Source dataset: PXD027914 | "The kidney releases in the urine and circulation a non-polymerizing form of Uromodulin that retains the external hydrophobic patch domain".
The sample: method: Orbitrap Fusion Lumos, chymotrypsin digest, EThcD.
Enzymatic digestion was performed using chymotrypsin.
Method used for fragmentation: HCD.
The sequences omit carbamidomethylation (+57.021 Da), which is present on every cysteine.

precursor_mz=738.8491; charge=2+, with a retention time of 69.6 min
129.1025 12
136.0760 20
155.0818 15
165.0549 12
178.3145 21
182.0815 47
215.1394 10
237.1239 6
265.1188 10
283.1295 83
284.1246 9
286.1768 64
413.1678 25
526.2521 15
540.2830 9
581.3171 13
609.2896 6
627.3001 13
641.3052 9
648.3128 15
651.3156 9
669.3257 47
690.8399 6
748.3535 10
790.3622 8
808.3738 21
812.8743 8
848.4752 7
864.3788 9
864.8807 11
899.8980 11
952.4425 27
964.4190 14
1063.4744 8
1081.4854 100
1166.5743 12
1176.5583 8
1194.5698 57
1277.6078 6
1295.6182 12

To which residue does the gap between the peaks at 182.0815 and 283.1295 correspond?
Spacing 101.0480 -> threonine (T), residue mass 101.0477.

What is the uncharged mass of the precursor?
Result 1475.684 Da; calc: (m/z − 1.00728) × 2.

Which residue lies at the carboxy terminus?
That is tyrosine (Y).

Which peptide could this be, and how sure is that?
KTFYEPGEEITY
Conf.: 99%

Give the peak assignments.
Y immonium (136.0760), int PG (155.0818), y(1) (182.0815), int IT (215.1394), y(2)-H2O (265.1188), y(2) (283.1295), int EPG (284.1246), int EPGE (413.1678), int PGEEI (526.2521), b(4) (540.2830), int PGEEIT (627.3001), b(11)²⁺ (648.3128), b(5)-H2O (651.3156), b(5) (669.3257), y(7)-H2O (790.3622), y(7) (808.3738), b(8) (952.4425), b(9)-H2O (1063.4744), b(9) (1081.4854), a(10) (1166.5743), b(10)-H2O (1176.5583), b(10) (1194.5698), b(11)-H2O (1277.6078), b(11) (1295.6182)

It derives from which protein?
Beta-2-glycoprotein 1 (APOH, P02749), residues 38 to 49.